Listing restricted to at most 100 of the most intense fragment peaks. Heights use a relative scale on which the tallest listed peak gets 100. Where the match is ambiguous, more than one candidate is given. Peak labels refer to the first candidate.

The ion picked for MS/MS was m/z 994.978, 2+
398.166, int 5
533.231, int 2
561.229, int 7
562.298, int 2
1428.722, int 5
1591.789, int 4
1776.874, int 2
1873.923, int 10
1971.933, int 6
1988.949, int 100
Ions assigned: 562.298: y5, 1428.722: y12, 1591.789: y13 +Y, 1776.874: y15 +NA, 1873.923: y16 +P, 398.166: b4, 561.229: b5 +Y, 533.231: a5, 1988.949: p
Possible identities:
  DPNAYPQEHLYVMVNAK: fairly confident, 90%
PTMs: none; Observed mass: 1987.941 Da; Residues whose order the peaks leave open: N3-A4, P6-V12, M13-K17

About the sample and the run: Organism: Mus musculus. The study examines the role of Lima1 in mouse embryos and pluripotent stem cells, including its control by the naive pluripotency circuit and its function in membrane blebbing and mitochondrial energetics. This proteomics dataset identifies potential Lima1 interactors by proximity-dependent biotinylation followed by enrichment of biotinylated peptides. Sample details: treatment: proximity-dependent biotinylation of Lima1 interactors; extract: anti-biotin antibody enrichment of biotinylated peptides. enzyme=trypsin. Acquisition instrument: timsTOF Pro. Peaks come from MaxQuant's processed lists, in which most multiply charged fragments are given as 1+.